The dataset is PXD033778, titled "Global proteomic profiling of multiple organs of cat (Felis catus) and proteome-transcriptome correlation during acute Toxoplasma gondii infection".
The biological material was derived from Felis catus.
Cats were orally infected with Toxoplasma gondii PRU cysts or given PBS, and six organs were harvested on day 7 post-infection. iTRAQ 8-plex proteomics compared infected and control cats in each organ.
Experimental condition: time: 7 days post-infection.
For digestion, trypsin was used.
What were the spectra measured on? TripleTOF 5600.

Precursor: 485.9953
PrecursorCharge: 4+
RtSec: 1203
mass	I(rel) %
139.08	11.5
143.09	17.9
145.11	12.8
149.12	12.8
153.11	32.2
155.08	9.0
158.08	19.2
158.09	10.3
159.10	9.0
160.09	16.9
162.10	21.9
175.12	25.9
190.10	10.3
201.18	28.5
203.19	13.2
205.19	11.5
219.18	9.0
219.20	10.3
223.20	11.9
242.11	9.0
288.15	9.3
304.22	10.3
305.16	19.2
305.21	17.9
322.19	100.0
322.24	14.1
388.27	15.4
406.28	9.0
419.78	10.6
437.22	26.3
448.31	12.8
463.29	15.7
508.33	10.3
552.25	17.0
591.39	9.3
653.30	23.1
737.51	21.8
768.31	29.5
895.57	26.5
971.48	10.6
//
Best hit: [iTRAQ8plex]-K[iTRAQ8plex]TGMM[Oxidation]DTDDFR
Probability correct: 55%
Could also be: [iTRAQ8plex]-K[iTRAQ8plex]TGM[Oxidation]MDTDDFR (prob. 40%)
Precursor neutral mass: 1939.952 Da
Explained peaks (best match): 175.12 is y1+ | 322.19 is y2+ | 437.22 is y3+ | 552.25 is y4+ | 768.31 is y6+ | 737.51 is b1+ | 419.78 is b2++ | 895.57 is b3+ | 158.09 is y1-NH3+ | 305.16 is y2-NH3+